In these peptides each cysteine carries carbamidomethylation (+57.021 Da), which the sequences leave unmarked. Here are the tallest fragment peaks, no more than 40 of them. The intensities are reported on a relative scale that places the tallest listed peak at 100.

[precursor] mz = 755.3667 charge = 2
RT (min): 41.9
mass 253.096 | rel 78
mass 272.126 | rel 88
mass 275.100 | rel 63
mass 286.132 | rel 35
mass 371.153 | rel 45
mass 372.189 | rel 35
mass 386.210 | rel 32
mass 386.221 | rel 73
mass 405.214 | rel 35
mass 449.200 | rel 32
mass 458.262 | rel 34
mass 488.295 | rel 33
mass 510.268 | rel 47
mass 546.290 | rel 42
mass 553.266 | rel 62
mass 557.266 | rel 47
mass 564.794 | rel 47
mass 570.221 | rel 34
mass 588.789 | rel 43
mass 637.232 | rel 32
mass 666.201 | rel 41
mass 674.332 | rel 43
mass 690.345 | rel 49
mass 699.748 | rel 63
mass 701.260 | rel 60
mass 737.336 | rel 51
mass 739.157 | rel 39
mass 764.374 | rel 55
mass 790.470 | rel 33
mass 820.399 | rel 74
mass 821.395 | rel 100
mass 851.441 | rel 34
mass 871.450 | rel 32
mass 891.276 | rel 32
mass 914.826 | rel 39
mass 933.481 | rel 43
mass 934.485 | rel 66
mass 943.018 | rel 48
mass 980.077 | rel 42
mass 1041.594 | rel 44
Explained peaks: 386.21 is y3 +PNR | 820.40 is y7 | 933.48 is y8 +I | 449.20 is b4 | 690.35 is b6 +QI
Best match: GVEYQIFESAPNR (fairly high, 90%)
Monoisotopic mass: 1508.7260 Da
Matched intensity: 12%
Cleavages seen: 4 of 12
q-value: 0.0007
Protein match: Succinyl-diaminopimelate desuccinylase (NEF87_002559, A0ABY6HUY4)
Position in protein: 44-56
Organism: Candidatus Lokiarchaeum
Precursor neutral mass: 1508.719 Da
Order not shown by the fragments: G1-Y4, F7-A10, P11-R13

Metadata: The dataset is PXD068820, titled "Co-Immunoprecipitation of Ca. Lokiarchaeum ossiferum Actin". The origin of the sample is Candidatus Lokiarchaeum ossiferum. Experimental condition: material: formaldehyde-crosslinked cell lysate; treatment: anti-Lokiactin antibody pull-down; extract: immunoprecipitation, on-bead digest. Digestion: trypsin. The peptides were measured on timsTOF HT.